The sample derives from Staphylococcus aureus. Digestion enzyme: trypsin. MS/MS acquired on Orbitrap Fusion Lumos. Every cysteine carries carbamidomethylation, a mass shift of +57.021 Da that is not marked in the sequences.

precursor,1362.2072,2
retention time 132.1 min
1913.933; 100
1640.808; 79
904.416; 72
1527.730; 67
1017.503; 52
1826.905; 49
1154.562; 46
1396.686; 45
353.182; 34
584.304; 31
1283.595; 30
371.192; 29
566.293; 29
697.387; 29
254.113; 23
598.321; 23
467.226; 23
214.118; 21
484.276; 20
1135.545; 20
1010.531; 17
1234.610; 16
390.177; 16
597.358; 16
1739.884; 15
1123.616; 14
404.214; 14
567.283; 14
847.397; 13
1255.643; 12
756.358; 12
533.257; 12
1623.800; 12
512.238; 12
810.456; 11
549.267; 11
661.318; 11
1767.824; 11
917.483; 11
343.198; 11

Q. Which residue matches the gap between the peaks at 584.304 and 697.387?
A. A residue mass of 113.084, that of leucine or isoleucine (L/I), matches the observed gap of 113.083.

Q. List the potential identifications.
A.
- VNPSSVILSSVLMLEHLGWQEAADK, secure

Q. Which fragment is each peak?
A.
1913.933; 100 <y17>
1640.808; 79 <y14>
904.416; 72 <y8>
1527.730; 67 <y13>
1017.503; 52 <y9>
1826.905; 49 <y16>
1154.562; 46 <y10>
1396.686; 45 <y12>
353.182; 34 <?>
584.304; 31 <b6>
1283.595; 30 <y11>
371.192; 29 <internal PSSV>
566.293; 29 <b6-H2O>
697.387; 29 <b7>
254.113; 23 <?>
598.321; 23 <?>
467.226; 23 <b5-H2O>
214.118; 21 <b2>
484.276; 20 <internal PSSVI>
1135.545; 20 <?>
1010.531; 17 <?>
1234.610; 16 <?>
390.177; 16 <?>
597.358; 16 <internal PSSVIL>
1739.884; 15 <y15>
1123.616; 14 <?>
404.214; 14 <y4>
567.283; 14 <b6-NH3>
847.397; 13 <y7>
1255.643; 12 <y23++>
756.358; 12 <?>
533.257; 12 <y5>
1623.800; 12 <y14-NH3>
512.238; 12 <?>
810.456; 11 <?>
549.267; 11 <?>
661.318; 11 <y6>
1767.824; 11 <?>
917.483; 11 <?>
343.198; 11 <?>